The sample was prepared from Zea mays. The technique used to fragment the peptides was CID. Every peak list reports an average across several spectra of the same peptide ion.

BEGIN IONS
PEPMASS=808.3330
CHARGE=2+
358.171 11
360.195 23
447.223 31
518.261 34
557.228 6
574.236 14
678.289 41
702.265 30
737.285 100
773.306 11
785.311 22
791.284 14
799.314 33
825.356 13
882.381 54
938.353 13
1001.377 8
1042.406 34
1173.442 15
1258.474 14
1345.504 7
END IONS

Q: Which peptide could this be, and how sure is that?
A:
1. AAAGSSEC[Carbamidomethyl]GFC[Carbamidomethyl]ASGAGR - near certain

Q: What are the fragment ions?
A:
360.195: y4
447.223: y5
518.261: y6
678.289: y7
825.356: y8
882.381: y9
1042.406: y10
1258.474: y12
1345.504: y13
737.285: y15^2
358.171: b5
574.236: b7
791.284: b9
938.353: b10
799.314: parent-18^2

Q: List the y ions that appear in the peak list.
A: y4, y5, y6, y7, y8, y9, y10, y12, y13 and y15.

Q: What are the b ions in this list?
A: b5, b7, b9 and b10.

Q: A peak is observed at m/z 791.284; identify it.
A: That's b9 at m/z 791.284, in other words the first 9 residues (AAAGSSECG), charge 1+.